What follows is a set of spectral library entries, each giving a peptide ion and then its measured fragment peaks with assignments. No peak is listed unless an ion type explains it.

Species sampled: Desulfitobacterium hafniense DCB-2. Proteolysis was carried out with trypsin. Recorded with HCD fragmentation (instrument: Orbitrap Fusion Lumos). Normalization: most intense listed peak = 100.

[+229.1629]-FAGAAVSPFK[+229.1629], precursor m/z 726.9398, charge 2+
[120.082, 12] "imm. F"
[230.172, 100] "cleaved tag"
[271.142, 5] "internal AGAA"
[349.246, 9] "a1+"
[376.279, 32] "y1+"
[377.241, 19] "b1+"
[448.278, 5] "b2+"
[505.301, 10] "b3+"
[523.351, 5] "y2+"
[576.339, 18] "b4+"
[620.401, 33] "y3+"
[647.376, 23] "b5+"
[707.433, 22] "y4+"
[746.445, 16] "b6+"
[833.478, 13] "b7+"
[1076.638, 10] "y9+"
Confidence in the match: 0.99